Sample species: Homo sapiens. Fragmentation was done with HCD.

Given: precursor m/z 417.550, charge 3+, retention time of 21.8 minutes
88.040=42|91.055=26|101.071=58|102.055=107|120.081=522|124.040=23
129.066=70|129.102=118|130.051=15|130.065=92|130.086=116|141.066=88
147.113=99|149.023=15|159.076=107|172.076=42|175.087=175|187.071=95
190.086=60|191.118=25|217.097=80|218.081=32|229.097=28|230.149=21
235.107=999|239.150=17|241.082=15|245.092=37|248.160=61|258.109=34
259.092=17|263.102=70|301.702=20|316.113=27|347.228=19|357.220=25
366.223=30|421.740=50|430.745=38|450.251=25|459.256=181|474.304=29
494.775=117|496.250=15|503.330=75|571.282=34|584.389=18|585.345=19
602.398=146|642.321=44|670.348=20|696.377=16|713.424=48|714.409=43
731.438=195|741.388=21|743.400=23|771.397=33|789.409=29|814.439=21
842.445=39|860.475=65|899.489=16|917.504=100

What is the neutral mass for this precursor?
1249.628 Da, where the mass equals 3 times (m/z − 1.00728).

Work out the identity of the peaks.
y1 +K = 147.113 | y2 +T = 248.160 | y3 +V = 347.228 | y4 +R = 503.330 | y5 +V = 602.398 | y5(2+) = 301.702 | y6 +E = 731.438 | y6(2+) = 366.223 | y7 +E = 860.475 | y7(2+) = 430.745 | y8 +G = 917.504 | y8(2+) = 459.256 | y9(2+) +A = 494.775 | b2 +DF = 263.102 | y1-H2O = 129.102 | y1-NH3 = 130.086 | y2-H2O = 230.149 | y5-H2O = 584.389 | y6-H2O = 713.424 | y6-NH3 = 714.409 | y6-H2O(2+) = 357.220 | y7-H2O(2+) = 421.740 | y8-H2O = 899.489 | y8-H2O(2+) = 450.251 | b2-H2O = 245.092 | a1 = 88.040 | a2 = 235.107 | AG-CO internal = 101.071 | AG internal = 129.066 | GE-CO internal = 159.076 | GE internal = 187.071 | EE-H2O internal = 241.082 | AGE internal = 258.109 | EE internal = 259.092 | GEE internal = 316.113 | imm. E = 102.055 | imm. F = 120.081

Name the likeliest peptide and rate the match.
- DFAGEEVRVTK	99%

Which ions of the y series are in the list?
y1, y2, y3, y4, y5, y6, y7, y8 and y9.

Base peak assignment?
The ion at m/z 235.107 is a2, corresponding to the first 2 residues (DF), charge 1+, minus CO.

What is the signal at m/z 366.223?
m/z 366.223 is due to y6(2+), that is, the last 6 residues (EVRVTK), charge 2+.

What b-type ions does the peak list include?
b2.